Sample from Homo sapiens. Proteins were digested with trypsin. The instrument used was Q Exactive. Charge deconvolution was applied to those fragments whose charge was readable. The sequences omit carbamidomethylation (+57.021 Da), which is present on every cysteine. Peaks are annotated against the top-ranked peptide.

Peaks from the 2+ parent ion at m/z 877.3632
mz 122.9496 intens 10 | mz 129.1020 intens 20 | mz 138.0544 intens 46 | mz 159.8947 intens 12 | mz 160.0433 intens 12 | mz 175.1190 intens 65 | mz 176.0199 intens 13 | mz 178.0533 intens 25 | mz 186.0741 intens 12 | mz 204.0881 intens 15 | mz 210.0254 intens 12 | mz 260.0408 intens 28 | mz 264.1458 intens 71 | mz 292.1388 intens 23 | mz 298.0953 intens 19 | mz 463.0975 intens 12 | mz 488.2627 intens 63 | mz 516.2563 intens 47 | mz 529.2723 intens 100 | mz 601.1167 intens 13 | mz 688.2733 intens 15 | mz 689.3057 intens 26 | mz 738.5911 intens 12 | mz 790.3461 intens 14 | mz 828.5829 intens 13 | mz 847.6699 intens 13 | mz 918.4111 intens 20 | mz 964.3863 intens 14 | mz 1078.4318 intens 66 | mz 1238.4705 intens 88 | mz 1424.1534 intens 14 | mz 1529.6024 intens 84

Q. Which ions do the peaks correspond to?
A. 175.1190 is y1 +R, 529.2723 is y4 +PQE, 689.3057 is y5 +C, 790.3461 is y6 +T, 918.4111 is y7 +Q, 1078.4318 is y8 +C, 1238.4705 is y9 +C, 688.2733 is y10++ +H, 1529.6024 is y12 +PG, 516.2563 is b5, 964.3863 is b8 +CCQ, 488.2627 is a5, 292.1388 is internal PGH, 298.0953 is internal HC

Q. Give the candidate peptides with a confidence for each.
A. [Gln->pyro-Glu]-QLPGHCCQTCPQER
Conf.: 99%